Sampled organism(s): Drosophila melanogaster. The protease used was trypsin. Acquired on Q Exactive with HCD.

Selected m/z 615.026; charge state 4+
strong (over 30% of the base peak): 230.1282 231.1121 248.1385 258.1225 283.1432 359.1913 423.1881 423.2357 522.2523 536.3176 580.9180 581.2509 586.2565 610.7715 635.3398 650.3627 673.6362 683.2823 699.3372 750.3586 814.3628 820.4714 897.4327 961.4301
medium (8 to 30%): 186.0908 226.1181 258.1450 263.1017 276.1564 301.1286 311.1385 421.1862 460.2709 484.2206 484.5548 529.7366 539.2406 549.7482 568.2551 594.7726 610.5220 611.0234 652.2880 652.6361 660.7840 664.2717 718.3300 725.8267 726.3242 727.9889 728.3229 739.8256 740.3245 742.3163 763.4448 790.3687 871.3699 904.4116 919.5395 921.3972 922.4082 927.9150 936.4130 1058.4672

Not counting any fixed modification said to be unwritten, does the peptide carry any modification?
Yes: oxidation on M16.

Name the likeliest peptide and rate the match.
QFYFDKEHYTHFDLYM[Oxidation]EK - 99%

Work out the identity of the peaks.
248.1385 [a2] | 258.1225 [b2-H2O] | 258.1450 [y2-H2O] | 276.1564 [y2] | 359.1913 [y3-CH4SO] | 421.1862 [b3-H2O] | 423.1881 [y3] | 522.2523 [y4-CH4SO] | 539.2406 [b8-H2O++] | 549.7482 [y8++] | 568.2551 [b4-H2O] | 586.2565 [b4] | 610.5220 [p-H2O++++] | 610.7715 [p-NH3++++] | 611.0234 [p-NH3++++ M+1] | 635.3398 [y5-CH4SO] | 673.6362 [y15+++] | 683.2823 [b5-H2O] | 699.3372 [y5] | 727.9889 [b16+++] | 728.3229 [b16+++ M+1] | 739.8256 [b11-H2O++] | 740.3245 [b11-NH3++] | 814.3628 [y6] | 871.3699 [b13-NH3++] | 897.4327 [y7-CH4SO] | 927.9150 [b14-NH3++] | 936.4130 [b14++] | 961.4301 [y7]

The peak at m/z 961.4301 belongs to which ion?
m/z: 961.4301 | Ion: y7 | Description: the last 7 residues (FDLYMEK), charge 1+

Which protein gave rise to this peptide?
Larval serum protein 1 alpha chain (Lsp1alpha, P11995), residues 61 to 78.

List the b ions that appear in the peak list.
b4, b14 and b16.